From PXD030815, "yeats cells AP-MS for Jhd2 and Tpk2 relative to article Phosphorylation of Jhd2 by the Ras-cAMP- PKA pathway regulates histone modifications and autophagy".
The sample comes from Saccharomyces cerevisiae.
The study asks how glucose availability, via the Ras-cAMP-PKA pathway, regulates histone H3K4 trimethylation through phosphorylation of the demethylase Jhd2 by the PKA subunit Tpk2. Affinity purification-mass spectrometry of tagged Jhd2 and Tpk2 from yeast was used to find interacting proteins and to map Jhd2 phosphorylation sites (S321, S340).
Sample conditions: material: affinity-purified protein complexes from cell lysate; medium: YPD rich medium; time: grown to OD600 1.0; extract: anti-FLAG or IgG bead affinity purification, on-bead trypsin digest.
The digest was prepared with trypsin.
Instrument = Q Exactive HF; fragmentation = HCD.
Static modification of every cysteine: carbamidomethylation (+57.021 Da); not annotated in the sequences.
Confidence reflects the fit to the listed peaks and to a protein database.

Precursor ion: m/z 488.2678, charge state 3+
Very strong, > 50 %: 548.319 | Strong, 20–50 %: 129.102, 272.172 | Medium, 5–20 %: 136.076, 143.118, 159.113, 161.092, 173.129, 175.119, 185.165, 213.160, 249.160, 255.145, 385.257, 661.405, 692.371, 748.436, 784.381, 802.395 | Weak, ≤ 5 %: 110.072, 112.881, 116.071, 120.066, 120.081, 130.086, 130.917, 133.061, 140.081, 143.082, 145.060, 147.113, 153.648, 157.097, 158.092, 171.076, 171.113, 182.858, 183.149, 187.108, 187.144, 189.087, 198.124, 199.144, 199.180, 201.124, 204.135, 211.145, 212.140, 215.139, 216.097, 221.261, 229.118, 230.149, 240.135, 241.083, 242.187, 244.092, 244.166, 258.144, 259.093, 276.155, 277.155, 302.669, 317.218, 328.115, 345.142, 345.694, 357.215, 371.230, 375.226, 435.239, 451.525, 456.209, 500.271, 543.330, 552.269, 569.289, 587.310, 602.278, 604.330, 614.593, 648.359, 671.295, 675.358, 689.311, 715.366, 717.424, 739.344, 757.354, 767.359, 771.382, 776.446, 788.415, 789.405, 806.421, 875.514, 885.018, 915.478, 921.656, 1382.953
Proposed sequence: IKEESQSIYIPR
Confidence: 0.99
Modified residues: none; Theoretical neutral mass: 1461.7827 Da; Backbone bonds with an ion: 11 of 11; Organism: Saccharomyces cerevisiae; Cleavage: one end was not made by the enzyme
Labelled peaks: 136.076: imm Y, 158.092: y1-NH3, 173.129: SI-CO internal, 175.119: y1, 183.149: IP-CO internal, 201.124: SI internal, 211.145: IP internal, 216.097: SQ internal, 230.149: KE-CO internal, 240.135: KE-H2O internal, 241.083: EE-H2O internal, 242.187: b2, 249.160: IY-CO internal, 255.145: y2-NH3, 258.144: KE internal, 259.093: EE internal, 272.172: y2, 277.155: IY internal, 345.142: ESQ internal, 371.230: b3, 385.257: y3, 500.271: b4, 548.319: y4, 569.289: b5-H2O, 587.310: b5, 661.405: y5, 675.358: y11^2, 715.366: b6, 748.436: y6, 784.381: b7-H2O, 802.395: b7, 915.478: b8